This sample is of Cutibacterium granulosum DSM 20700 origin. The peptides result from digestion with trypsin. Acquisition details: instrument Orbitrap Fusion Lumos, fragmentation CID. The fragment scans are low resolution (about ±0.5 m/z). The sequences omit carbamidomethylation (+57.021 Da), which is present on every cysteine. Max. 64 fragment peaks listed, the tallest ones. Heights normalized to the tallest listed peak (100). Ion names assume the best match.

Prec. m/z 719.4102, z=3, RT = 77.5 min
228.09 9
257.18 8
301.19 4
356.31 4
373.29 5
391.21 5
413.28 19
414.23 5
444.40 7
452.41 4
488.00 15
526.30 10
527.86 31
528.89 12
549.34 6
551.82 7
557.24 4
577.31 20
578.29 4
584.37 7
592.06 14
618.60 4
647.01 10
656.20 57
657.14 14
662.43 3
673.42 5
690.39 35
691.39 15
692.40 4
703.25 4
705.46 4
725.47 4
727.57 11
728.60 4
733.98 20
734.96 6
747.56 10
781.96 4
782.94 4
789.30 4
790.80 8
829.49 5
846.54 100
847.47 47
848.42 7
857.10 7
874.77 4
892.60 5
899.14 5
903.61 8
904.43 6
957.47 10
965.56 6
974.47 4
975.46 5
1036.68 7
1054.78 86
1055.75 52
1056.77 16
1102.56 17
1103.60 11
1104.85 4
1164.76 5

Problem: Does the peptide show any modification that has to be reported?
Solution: No reportable modification.

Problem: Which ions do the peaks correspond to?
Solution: y4 = 444.40 | y7 +AVI = 727.57 | y10 +PTE = 1054.78 | y10++ = 527.86 | y11++ +Q = 592.06 | y13++ +GA = 656.20 | y14++ +V = 705.46 | y15++ +G = 733.98 | y16++ +L = 790.80 | b2 +VQ = 228.09 | b3 +Y = 391.21 | b4 +W = 577.31 | b5 +L = 690.39 | b6 +G = 747.56 | b7 +V = 846.54 | b8 +G = 903.61 | b9 +A = 974.47 | b9++ = 488.00 | b10 +Q = 1102.56 | b10++ = 551.82 | b16++ = 857.10 | b17++ +A = 892.60 | y3-NH3 = 356.31 | y13-H2O++ = 647.01 | b5-NH3 = 673.42 | b7-NH3 = 829.49 | y9 or b9-NH3 = 957.47 | b4 M+1 = 578.29 | b5 M+1 = 691.39 | y7 M+1 = 728.60 | b7 M+1 = 847.47 | y10 M+1 = 1055.75 | b10 M+1 = 1103.60

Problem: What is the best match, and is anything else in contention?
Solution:
- VQYWLGVGAQPTEAVIALLK: confident

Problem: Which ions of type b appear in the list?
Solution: b2, b3, b4, b5, b6, b7, b8, b9, b10, b16 and b17.